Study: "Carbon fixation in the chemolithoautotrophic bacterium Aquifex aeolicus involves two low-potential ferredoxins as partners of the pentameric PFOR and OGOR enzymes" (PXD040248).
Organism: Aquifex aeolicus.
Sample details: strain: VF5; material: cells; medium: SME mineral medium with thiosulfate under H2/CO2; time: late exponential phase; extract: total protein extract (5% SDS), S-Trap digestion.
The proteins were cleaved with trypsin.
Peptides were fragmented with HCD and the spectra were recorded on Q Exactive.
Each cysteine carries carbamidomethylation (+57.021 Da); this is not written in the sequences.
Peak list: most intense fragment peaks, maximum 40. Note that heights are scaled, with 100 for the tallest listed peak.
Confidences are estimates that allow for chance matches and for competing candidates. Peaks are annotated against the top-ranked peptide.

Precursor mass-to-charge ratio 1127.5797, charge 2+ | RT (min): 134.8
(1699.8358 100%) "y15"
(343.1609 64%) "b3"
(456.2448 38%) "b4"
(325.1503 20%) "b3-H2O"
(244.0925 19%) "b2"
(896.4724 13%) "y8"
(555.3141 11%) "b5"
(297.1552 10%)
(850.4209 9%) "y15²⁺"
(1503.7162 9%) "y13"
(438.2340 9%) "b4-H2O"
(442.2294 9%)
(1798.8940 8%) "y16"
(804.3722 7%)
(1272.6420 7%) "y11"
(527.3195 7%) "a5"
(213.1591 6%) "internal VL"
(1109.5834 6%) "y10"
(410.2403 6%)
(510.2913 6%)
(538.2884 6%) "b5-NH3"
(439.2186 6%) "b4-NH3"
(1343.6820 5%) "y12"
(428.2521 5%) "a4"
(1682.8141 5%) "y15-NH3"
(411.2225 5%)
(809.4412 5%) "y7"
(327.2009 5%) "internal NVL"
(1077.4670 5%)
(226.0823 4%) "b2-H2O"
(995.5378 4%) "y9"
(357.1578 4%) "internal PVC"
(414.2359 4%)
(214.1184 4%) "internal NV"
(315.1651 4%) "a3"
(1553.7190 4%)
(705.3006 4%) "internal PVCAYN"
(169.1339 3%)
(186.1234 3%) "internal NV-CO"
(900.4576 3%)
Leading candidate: ENVLVPVCAYNVSGEYSLIK (firm, 99%)
Modified residues: only the fixed ones
Chemical formula: C101H160N24O32S
Monoisotopic mass: 2253.1351 Da
Mass error: +4.3 ppm
Bonds covered: 11 of 19
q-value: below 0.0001
Species: Aquifex aeolicus